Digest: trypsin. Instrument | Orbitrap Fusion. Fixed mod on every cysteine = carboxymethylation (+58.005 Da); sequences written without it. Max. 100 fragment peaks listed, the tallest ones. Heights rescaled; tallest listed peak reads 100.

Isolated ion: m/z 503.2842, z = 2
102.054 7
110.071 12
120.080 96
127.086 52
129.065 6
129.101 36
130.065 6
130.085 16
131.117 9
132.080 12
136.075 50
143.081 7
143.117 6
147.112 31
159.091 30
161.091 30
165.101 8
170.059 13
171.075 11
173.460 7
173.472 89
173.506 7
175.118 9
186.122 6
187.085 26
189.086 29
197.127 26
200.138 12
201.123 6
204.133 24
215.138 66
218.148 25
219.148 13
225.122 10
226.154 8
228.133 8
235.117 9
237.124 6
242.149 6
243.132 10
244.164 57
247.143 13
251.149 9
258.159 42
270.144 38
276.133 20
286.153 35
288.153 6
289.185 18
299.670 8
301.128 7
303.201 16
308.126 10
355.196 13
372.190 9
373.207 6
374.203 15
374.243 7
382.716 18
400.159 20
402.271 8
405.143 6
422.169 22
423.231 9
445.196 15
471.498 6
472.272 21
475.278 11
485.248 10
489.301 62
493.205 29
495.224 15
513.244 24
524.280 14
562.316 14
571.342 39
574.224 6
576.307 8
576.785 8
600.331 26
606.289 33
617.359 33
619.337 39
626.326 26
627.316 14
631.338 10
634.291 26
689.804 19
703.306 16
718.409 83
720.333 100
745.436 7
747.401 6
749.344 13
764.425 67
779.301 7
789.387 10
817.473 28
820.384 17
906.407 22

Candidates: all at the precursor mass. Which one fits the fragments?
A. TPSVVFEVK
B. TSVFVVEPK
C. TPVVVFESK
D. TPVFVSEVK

B, peptide TSVFVVEPK.

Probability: 99%
Fragment annotation: 102.05 -> Imm-E, 120.08 -> Imm-F, 129.10 -> y1-H2O, 130.09 -> y1-NH3, 147.11 -> y1, 161.09 -> a2, 171.08 -> b2-H2O, 189.09 -> b2, 226.15 -> y2-H2O, 244.16 -> y2, 270.14 -> b3-H2O, 288.15 -> b3, 355.20 -> y3-H2O, 373.21 -> y3, 472.27 -> y4, 571.34 -> y5, 718.41 -> y6, 817.47 -> y7